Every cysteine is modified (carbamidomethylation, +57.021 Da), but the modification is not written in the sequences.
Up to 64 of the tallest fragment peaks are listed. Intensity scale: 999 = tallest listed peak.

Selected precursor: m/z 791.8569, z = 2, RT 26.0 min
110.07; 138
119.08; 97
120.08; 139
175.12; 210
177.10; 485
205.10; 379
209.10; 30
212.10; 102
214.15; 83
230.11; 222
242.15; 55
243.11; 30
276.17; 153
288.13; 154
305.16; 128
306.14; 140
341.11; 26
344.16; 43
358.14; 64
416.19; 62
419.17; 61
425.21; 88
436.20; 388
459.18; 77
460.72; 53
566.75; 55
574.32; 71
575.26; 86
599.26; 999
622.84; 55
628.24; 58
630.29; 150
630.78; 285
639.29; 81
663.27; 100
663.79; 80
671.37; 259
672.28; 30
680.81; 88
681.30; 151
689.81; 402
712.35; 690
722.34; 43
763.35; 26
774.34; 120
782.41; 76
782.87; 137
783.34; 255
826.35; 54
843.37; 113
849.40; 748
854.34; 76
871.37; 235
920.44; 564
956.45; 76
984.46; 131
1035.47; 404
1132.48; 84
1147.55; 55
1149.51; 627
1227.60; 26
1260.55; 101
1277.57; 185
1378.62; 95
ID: GFTQNDAHIYCTR
Assignment confidence: secure, 99%
Error: -0.1 ppm
Share of listed intensity explained: 87%
Cleavages seen: 12 of 12
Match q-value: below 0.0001
Protein match: Threonine--tRNA ligase (thrS, Q0RTX6)
Position in protein: 399-411
Taxon: Frankia alni
Residues whose order the peaks leave open: none
Identified fragments: y4 = 599.26, y6 = 849.40, y5 = 712.35, y9 = 1149.51, y7 = 920.44, a2 = 177.10, y8 = 1035.47, y11++ = 689.81, y3 = 436.20, b2 = 205.10, y10-NH3++ = 630.78, parent-NH3++ = 783.34, b8 = 871.37, internal TQ = 230.11, y1 = 175.12, y10 = 1277.57, b3-H2O = 288.13, y2 = 276.17, y11-NH3++ = 681.30, y10-H2O++ = 630.29, b3 = 306.14, Imm-F = 120.08, Imm-H = 110.07, b9 = 984.46, a8 = 843.37, internal TQ-H2O = 212.10, y10-NH3 = 1260.55, b6 = 663.27, y11 = 1378.62, y6++ = 425.21, y11-H2O++ = 680.81, y9++ = 575.26, y9-NH3 = 1132.48, y10++ = 639.29, internal TQND = 459.18, b8-NH3 = 854.34, a9 = 956.45, internal QND = 358.14, b4-H2O = 416.19, y3-NH3 = 419.17, y9-NH3++ = 566.75, y7++ = 460.72, internal TQN = 344.16, internal AH = 209.10, internal QN = 243.11, y12++ = 763.35

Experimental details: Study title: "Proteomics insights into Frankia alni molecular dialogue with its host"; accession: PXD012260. Sample organism: Frankia alni ACN14a. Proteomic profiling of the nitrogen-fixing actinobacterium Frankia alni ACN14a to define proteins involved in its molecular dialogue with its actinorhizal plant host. Sample conditions: strain: ACN14a. Digestion of the proteins employed trypsin. What were the spectra measured on? Q Exactive.